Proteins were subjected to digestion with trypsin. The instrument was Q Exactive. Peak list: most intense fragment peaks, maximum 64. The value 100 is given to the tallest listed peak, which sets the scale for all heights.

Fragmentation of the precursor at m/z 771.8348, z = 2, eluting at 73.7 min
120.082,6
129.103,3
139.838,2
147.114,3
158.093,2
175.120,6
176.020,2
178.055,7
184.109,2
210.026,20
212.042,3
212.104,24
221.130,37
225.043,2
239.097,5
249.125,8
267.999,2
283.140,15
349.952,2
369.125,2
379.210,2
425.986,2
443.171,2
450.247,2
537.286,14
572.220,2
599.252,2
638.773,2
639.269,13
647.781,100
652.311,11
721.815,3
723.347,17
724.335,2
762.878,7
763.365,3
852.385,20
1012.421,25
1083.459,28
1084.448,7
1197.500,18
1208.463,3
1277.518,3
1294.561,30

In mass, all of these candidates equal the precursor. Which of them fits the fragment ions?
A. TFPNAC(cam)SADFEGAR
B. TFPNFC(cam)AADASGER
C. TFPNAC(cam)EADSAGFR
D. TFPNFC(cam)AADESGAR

Choice C, TFPNAC(cam)EADSAGFR.

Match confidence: secure, 99%
Ions assigned: 175.120 -> y1 +R, 379.210 -> y3 +GF, 450.247 -> y4 +A, 537.286 -> y5 +S, 652.311 -> y6 +D, 723.347 -> y7 +A, 852.385 -> y8 +E, 1012.421 -> y9 +C(cam), 1083.459 -> y10 +A, 1197.500 -> y11 +N, 599.252 -> y11++, 1294.561 -> y12 +P, 647.781 -> y12++, 249.125 -> b2 +TF, 158.093 -> y1-NH3, 1277.518 -> y12-NH3, 638.773 -> y12-H2O++, 639.269 -> y12-NH3++, 221.130 -> a2, 184.109 -> int PN-CO, 212.104 -> int PN, 283.140 -> int PNA, 443.171 -> int PNAC(cam), 572.220 -> int PNAC(cam)E, 120.082 -> imm. F